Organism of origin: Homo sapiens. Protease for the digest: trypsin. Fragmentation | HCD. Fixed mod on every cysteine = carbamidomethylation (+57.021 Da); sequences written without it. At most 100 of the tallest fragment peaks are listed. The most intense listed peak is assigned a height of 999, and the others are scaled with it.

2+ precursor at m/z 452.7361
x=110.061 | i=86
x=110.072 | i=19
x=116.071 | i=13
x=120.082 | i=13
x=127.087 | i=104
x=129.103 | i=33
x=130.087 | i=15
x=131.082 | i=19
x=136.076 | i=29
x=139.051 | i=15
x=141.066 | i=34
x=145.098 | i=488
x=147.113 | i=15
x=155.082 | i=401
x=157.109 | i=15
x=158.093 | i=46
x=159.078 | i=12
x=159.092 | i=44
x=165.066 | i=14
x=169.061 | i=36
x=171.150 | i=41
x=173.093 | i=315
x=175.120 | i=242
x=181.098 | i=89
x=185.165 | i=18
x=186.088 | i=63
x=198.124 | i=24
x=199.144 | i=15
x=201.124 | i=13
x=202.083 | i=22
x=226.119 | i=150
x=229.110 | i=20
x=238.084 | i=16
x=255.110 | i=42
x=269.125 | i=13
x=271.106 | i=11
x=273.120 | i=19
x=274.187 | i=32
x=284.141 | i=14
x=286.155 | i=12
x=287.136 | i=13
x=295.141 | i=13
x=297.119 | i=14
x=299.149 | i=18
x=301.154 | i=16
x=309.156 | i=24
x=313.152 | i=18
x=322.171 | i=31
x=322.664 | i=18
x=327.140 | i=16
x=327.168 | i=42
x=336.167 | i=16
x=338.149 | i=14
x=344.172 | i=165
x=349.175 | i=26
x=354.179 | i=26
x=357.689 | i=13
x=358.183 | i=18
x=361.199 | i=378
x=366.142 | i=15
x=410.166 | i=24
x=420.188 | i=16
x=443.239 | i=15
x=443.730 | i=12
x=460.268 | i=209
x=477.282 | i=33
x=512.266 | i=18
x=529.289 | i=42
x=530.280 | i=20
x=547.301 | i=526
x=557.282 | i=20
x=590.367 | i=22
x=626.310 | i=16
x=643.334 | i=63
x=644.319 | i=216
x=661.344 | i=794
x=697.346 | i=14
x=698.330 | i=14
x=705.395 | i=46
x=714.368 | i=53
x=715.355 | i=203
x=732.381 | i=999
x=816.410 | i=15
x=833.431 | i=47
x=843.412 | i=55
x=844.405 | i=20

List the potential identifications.
  ATANSVWR	99%

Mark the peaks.
mz,ion
145.10,a2
155.08,b2-H2O
157.11,y1-H2O
158.09,y1-NH3
159.09,immonium W
173.09,b2
175.12,y1
186.09,internal AN
202.08,internal NS
226.12,b3-H2O
255.11,internal ANS-H2O
269.13,internal TAN-H2O
273.12,internal ANS
286.16,internal VW
287.14,internal TAN
301.15,internal NSV
322.17,y5-H2O++
322.66,y5-NH3++
344.17,y2-NH3
357.69,y6-H2O++
358.18,y6-NH3++
361.20,y2
443.24,y3-NH3
443.73,p-H2O++
460.27,y3
529.29,y4-H2O
530.28,y4-NH3
547.30,y4
643.33,y5-H2O
644.32,y5-NH3
661.34,y5
714.37,y6-H2O
715.36,y6-NH3
732.38,y6
816.41,y7-NH3
833.43,y7

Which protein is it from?
P2X purinoceptor 6 (P2RX6, O15547), residues 382 to 389.

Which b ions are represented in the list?
b2.

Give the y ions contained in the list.
y1, y2, y3, y4, y5, y6 and y7.

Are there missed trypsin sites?
None were missed.